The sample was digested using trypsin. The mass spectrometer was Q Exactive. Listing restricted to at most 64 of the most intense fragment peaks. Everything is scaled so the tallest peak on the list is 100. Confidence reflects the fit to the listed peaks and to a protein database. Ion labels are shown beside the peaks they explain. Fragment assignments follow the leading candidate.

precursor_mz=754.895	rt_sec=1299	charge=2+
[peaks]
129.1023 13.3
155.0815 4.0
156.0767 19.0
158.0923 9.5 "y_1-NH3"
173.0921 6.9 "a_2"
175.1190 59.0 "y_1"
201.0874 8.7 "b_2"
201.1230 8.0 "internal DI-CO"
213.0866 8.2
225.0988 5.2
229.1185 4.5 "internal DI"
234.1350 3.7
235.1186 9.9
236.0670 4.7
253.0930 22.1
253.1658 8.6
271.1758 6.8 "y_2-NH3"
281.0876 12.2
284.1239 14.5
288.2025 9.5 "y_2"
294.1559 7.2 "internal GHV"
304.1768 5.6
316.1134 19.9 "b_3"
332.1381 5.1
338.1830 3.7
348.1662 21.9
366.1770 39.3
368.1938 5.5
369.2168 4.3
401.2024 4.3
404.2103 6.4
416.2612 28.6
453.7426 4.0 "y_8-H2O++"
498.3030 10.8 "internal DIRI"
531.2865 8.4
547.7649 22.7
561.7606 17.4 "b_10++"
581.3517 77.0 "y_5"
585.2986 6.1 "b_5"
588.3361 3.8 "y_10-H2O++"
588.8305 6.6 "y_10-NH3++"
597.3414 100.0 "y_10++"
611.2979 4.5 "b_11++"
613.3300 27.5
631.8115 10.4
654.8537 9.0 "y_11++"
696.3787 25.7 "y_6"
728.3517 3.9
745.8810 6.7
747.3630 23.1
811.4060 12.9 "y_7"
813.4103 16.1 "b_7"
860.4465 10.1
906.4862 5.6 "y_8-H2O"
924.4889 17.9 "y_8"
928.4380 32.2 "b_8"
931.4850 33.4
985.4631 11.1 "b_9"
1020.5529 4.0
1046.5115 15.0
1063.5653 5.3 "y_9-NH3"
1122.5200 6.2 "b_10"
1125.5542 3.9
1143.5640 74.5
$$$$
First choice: AEDIRIDDGHVLR [confident]
Modifications: none | Theoretical neutral mass: 1507.7743 Da | Backbone bonds with an ion: 10 of 12 | From protein: Cyanovirin-N domain-containing protein (AA0117_g3940, A0A4Q4NM24) | Location: 7-19 | Specificity: one end was not made by the enzyme